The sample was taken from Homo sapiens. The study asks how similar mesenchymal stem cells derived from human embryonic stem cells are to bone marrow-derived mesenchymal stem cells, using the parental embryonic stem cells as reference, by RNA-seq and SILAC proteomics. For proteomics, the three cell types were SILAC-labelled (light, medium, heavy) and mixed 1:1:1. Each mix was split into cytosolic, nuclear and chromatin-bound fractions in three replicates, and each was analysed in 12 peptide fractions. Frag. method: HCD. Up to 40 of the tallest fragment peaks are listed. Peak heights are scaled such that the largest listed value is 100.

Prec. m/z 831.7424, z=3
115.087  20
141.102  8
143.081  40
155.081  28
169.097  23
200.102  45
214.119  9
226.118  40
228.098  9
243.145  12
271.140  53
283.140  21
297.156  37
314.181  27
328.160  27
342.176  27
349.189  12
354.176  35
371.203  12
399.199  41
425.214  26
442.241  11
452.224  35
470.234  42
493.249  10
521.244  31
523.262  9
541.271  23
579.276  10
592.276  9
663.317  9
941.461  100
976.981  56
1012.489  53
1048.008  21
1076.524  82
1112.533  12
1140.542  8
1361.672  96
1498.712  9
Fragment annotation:
ion	m/z
y3 +AMK	349.189
y5 +TE	579.276
y6²⁺ +Q	354.176
y14	1361.672
y15 +H	1498.712
y19²⁺	941.461
y20²⁺ +A	976.981
y21²⁺ +A	1012.489
y22²⁺ +A	1048.008
y23²⁺ +G	1076.524
y25²⁺ +GA	1140.542
b2 +AA	143.081
b3 +A	214.119
b4 +G	271.140
b5 +A	342.176
b6 +G	399.199
b7 +A	470.234
b8 +A	541.271
b7-H2O	452.224
b8-H2O	523.262
a2	115.087
a4	243.145
a5	314.181
a6	371.203
a7	442.241
int. AP-CO	141.102
int. AP	169.097
int. AAG	200.102
int. PASQH	521.244
Best hit: AAAGAGAAAPASQHPATGTGAVQTEAMK (prob. 0.90)
Backbone bonds with an ion: 13 of 27 | Protein match: Caprin-1 (CAPRIN1, Q14444) | Residues: 28-55 | Precursor neutral mass: 2492.205 Da | Order taken from the database: P10-Q13, P15-V22, T24-E25, A26-K28